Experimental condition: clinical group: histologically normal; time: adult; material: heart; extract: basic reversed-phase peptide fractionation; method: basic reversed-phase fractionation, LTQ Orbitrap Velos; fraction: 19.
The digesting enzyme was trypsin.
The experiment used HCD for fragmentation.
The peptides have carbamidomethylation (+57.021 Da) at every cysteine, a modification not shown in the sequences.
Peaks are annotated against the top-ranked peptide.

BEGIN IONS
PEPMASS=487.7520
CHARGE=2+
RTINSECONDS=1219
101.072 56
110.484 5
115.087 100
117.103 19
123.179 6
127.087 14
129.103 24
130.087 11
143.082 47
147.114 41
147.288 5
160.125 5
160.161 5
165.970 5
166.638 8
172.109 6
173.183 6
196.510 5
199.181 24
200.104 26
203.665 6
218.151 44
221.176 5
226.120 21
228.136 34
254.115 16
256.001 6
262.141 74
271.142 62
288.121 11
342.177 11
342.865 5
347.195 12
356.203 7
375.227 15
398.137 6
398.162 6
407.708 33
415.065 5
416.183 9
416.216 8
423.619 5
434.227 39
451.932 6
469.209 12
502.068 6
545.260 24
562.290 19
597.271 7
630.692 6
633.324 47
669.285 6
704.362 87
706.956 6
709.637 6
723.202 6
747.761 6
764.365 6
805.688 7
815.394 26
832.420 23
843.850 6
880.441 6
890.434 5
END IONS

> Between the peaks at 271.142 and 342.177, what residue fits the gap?
The spacing comes out at 71.035. That corresponds to alanine (A), residue mass 71.037.

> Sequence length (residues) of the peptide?
9 amino acid residues.

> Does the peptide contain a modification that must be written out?
Yes - carbamylation on the N-terminus.

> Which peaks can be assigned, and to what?
101.072 imm. Q
115.087 a1
129.103 y1-H2O
130.087 y1-NH3
143.082 b1
147.114 y1
172.109 internal-QA-CO
200.104 internal-QA
218.151 y2
254.115 b2-NH3
271.142 b2
288.121 internal-SEA
342.177 b3
347.195 y3
407.708 y8-H2O^2
416.183 internal-AQSE
416.216 y4-H2O
434.227 y4
545.260 y5-NH3
562.290 y5
633.324 y6
704.362 y7
815.394 y8-NH3
832.420 y8

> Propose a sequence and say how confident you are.
[Carbamyl]-VQAAQSEAK
Conf.: 99%

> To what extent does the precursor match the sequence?
m/z (calc) = 487.7487; error = +6.7 ppm.